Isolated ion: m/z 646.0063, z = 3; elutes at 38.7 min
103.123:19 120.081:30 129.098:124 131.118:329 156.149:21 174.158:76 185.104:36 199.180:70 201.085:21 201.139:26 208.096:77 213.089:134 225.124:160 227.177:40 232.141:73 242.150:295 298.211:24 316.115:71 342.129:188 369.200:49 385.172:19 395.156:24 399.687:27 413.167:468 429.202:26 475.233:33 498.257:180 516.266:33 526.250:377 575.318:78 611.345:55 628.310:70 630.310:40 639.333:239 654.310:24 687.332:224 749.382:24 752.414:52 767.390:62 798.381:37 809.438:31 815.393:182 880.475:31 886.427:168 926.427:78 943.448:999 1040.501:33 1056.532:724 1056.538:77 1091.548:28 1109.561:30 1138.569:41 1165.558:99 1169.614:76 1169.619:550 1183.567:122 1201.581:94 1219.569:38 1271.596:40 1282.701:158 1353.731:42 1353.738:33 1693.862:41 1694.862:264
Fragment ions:
- y(2), 232.141
- y(3), 369.200
- y(3)²⁺, 185.104
- y(4), 516.266
- y(5), 630.310
- y(6), 687.332
- y(7), 815.393
- y(8), 886.427
- y(9), 943.448
- y(10), 1056.532
- y(11), 1169.619
- y(12), 1282.701
- y(13), 1353.738
- y(16), 1694.862
- b(2), 242.150
- b(6), 654.310
- b(7), 767.390
- b(8), 880.475
- y(4)-H2O, 498.257
- y(7)-NH3²⁺, 399.687
- y(9)-NH3, 926.427
- b(2)-NH3, 225.124
- b(7)-H2O, 749.382
- int II-CO, 199.180
- int PD, 213.089
- int II, 227.177
- int AII, 298.211
- int DEA, 316.115
- int PDE, 342.129
- int PDEA, 413.167
- int PDEAI, 526.250
- int PDEAII, 639.333
- imm(F), 120.081
Best hit: IQPDEAIILGAQGNFHGR - confident
Theoretical neutral mass: 1934.9963 Da; Precursor mass error: +0.4 ppm; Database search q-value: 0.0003; Neutral mass: 1934.997 Da

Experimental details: Proteolysis: trypsin.